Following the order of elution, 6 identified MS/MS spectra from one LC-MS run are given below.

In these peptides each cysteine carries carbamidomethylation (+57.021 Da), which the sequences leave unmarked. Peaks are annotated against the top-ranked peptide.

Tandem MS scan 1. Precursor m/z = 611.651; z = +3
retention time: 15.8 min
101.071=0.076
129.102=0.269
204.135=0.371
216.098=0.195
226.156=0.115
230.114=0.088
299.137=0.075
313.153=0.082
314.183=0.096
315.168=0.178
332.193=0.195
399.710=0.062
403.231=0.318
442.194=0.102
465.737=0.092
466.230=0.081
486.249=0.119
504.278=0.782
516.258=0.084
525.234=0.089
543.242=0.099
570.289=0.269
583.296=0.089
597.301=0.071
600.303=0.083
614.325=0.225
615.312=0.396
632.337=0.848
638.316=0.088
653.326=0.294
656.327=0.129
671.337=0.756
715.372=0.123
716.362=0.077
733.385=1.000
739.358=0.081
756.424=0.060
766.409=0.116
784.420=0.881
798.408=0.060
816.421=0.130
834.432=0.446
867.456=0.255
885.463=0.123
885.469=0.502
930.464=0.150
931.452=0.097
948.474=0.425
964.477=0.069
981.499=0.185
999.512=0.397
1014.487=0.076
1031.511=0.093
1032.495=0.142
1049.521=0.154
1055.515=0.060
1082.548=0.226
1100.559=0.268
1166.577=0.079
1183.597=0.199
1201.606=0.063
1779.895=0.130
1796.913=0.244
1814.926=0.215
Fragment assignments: 204.135 is y2 +GK | 332.193 is y3 +Q | 403.231 is y4 +A | 504.278 is y5 +T | 632.337 is y6 +Q | 733.385 is y7 +T | 834.432 is y8 +T | 948.474 is y9 +N | 1049.521 is y10 +T | 226.156 is b2 +KP | 570.289 is b5 +TNE | 671.337 is b6 +T | 784.420 is b7 +L | 885.469 is b8 +T | 999.512 is b9 +N | 1100.559 is b10 +T | 1201.606 is b11 +T | 129.102 is y1-H2O | 314.183 is y3-H2O | 315.168 is y3-NH3 | 614.325 is y6-H2O | 615.312 is y6-NH3 | 715.372 is y7-H2O | 716.362 is y7-NH3 | 816.421 is y8-H2O | 930.464 is y9-H2O | 931.452 is y9-NH3 | 465.737 is y9-H2O²⁺ | 466.230 is y9-NH3²⁺ | 1031.511 is y10-H2O | 1032.495 is y10-NH3 | 516.258 is y10-H2O²⁺ | 653.326 is b6-H2O | 766.409 is b7-H2O | 867.456 is b8-H2O | 981.499 is b9-H2O | 1082.548 is b10-H2O | 1183.597 is b11-H2O | 656.327 is b12-H2O²⁺ | 756.424 is a7 | 216.098 is internal TN | 230.114 is internal TQ | 313.153 is internal PTN | 442.194 is internal PTNE | 543.242 is internal PTNET | 101.071 is imm Q
Likeliest peptide: KPTNETLTNTTQTAQGK (confidence 0.99)
Matched intensity: 87%

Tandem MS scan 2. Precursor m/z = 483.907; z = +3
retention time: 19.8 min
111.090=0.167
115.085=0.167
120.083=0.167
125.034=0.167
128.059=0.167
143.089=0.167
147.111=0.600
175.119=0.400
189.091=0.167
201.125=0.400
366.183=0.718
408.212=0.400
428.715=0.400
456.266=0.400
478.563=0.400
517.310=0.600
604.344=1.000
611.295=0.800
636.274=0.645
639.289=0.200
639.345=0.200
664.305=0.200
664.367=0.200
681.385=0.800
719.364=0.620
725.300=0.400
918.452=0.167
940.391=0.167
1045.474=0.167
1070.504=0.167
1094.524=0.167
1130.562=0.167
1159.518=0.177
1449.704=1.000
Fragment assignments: 175.119 is y1 +R | 517.310 is y4 +TQI | 604.344 is y5 +S | 719.364 is y6 +D | 428.715 is y7²⁺ +H | 611.295 is y10²⁺ +HDL | 366.183 is b3 +DLH | 201.125 is a2 | 1449.704 is p
Likeliest peptide: DLHDLHDSTQIR (confidence 0.99)
Matched intensity: 47%

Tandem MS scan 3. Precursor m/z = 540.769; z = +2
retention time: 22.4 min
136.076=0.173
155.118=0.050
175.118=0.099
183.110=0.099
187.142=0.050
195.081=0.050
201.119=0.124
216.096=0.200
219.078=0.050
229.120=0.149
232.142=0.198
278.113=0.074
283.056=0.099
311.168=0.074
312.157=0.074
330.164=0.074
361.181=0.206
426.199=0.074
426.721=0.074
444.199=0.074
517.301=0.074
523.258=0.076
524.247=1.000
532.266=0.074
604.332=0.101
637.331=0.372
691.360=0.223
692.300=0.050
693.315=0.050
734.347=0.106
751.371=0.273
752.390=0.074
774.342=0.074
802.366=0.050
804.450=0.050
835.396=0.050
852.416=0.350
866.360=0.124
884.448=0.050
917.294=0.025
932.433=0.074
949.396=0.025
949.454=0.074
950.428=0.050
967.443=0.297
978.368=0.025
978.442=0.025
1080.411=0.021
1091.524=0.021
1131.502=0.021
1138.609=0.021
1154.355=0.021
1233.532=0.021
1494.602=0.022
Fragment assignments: 175.118 is y1 +R | 232.142 is y2 +G | 361.181 is y3 +E | 524.247 is y4 +Y | 637.331 is y5 +I | 751.371 is y6 +N | 852.416 is y7 +T | 426.721 is y7²⁺ | 967.443 is y8 +D | 229.120 is b2 +LD | 330.164 is b3 +T | 734.347 is y6-NH3 | 835.396 is y7-NH3 | 949.454 is y8-H2O | 950.428 is y8-NH3 | 312.157 is b3-H2O | 426.199 is b4-H2O | 532.266 is p-NH3²⁺ | 216.096 is internal TN | 136.076 is imm Y
Likeliest peptide: LDTNIYEGR (confidence 0.99)
Matched intensity: 66%

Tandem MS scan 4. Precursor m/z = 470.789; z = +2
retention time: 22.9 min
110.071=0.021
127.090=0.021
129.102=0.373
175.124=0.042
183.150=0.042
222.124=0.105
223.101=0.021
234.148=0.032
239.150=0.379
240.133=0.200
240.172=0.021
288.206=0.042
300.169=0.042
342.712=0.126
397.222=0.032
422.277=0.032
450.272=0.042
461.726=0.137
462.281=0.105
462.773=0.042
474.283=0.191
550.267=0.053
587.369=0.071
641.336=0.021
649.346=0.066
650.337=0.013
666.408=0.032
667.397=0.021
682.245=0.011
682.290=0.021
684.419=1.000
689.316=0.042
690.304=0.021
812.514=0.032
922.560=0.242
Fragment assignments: 288.206 is y2 +LR | 474.283 is y3 +W | 587.369 is y4 +I | 684.419 is y5 +P | 342.712 is y5²⁺ | 812.514 is y6 +K | 234.148 is b4²⁺ | 667.397 is y5-NH3 | 239.150 is b2-H2O | 240.133 is b2-NH3 | 450.272 is b4-NH3 | 462.281 is p-NH3²⁺ | 300.169 is internal IW | 397.222 is internal PIW
Likeliest peptide: QKPIWLR (confidence 0.99)
Matched intensity: 63%

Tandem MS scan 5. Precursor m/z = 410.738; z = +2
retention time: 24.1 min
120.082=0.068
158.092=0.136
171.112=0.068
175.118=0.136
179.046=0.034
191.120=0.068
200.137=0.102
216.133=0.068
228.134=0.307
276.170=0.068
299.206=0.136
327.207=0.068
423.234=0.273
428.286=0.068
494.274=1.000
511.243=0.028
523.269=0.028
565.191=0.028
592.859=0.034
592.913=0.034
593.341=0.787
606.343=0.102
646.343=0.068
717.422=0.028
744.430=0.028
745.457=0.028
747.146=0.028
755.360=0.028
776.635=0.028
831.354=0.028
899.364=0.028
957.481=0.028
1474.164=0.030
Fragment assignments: 175.118 is y1 +R | 276.170 is y2 +T | 423.234 is y3 +F | 494.274 is y4 +A | 593.341 is y5 +V | 228.134 is b3 +GGI | 327.207 is b4 +V | 158.092 is y1-NH3 | 200.137 is a3 | 299.206 is a4 | 171.112 is internal GI | 120.082 is imm F
Likeliest peptide: GGIVAFTR (confidence 0.99)
Matched intensity: 79%

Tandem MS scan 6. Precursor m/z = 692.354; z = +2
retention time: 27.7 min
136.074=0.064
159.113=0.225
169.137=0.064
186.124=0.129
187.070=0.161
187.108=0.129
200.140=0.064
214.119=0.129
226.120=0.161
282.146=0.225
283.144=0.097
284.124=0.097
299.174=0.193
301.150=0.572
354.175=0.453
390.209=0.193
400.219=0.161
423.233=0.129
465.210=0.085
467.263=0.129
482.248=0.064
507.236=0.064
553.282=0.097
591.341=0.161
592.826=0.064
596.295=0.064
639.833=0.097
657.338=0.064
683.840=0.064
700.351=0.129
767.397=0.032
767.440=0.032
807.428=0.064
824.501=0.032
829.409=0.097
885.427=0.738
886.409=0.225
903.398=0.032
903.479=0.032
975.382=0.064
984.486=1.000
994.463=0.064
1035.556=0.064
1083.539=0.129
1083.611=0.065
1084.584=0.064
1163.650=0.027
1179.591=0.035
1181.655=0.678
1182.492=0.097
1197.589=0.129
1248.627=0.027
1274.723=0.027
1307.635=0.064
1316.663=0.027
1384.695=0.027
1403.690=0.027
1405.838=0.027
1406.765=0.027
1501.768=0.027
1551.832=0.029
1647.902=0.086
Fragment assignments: 390.209 is y4 | 553.282 is y5 +Y | 700.351 is y6 +F | 885.427 is y8 +GQ | 984.486 is y9 +V | 1083.539 is y10 +V | 1197.589 is y11 +N | 187.108 is b2 +SV | 301.150 is b3 +N | 400.219 is b4 +V | 1179.591 is y11-H2O | 639.833 is y12-H2O²⁺ | 283.144 is b3-H2O | 284.124 is b3-NH3 | 159.113 is a2 | 683.840 is p-NH3²⁺ | 186.124 is internal VN-CO | 214.119 is internal VN | 136.074 is imm Y
Likeliest peptide: SVNVVGQFYTGGR (confidence 0.99)
Matched intensity: 50%

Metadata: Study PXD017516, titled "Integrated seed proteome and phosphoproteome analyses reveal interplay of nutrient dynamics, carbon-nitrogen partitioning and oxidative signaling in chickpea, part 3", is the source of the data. Species of origin: Cicer arietinum. Phenol extraction with methanolic ammonium acetate precipitation, TFE-based in-solution trypsin digestion, TiO2 phosphopeptide enrichment; LC-MS/MS on TripleTOF 6600. Conditions of this sample: material: seed; extract: TiO2 phosphopeptide enrichment. The proteins had been digested by trypsin. Spectra were acquired on TripleTOF 6600.